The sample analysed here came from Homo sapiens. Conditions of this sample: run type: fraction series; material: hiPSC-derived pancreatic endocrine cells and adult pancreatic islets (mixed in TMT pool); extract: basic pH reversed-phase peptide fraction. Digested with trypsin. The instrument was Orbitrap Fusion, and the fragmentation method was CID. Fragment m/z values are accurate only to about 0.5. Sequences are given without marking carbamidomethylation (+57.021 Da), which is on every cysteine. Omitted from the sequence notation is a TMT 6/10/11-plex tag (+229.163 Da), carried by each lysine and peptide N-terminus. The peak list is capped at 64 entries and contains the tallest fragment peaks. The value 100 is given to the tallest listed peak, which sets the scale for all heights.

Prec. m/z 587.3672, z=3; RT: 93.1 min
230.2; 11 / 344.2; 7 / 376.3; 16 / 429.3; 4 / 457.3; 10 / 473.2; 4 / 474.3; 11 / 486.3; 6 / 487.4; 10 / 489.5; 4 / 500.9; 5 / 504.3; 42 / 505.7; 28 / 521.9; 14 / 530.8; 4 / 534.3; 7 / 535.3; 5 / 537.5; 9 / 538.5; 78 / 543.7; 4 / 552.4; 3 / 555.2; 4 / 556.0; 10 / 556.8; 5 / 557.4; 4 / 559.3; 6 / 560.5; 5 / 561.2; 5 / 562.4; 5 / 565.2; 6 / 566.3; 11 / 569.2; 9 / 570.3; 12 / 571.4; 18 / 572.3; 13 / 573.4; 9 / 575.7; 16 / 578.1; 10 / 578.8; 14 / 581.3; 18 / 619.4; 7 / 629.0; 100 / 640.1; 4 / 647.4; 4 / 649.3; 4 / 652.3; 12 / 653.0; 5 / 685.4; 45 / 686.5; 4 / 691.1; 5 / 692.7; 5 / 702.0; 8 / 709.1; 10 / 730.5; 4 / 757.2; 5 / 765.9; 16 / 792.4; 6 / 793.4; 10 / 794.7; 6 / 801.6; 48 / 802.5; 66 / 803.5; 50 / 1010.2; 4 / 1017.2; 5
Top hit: NILDKVDQK (confidence 99%)
Elemental formula: C70[13C]12H141N16[15N]3O22; Precursor mass error: -0.8 ppm; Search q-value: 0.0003; Measured neutral mass: 1759.080 Da; Stretches of unproven order: none
Ion assignments: {"y1": 376.3, "y2": 504.3, "y3": 619.4, "y5^2": 538.5, "y7^2": 652.3, "y8^2": 709.1, "b1": 344.2, "b2": 457.3, "b3": 570.3, "b4": 685.4, "b5^2": 521.9, "b6^2": 571.4, "b7^2": 629.0, "y2-18": 486.3, "b3-18": 552.4, "a2": 429.3, "precursor-18^3": 581.3, "b4 iso1": 686.5}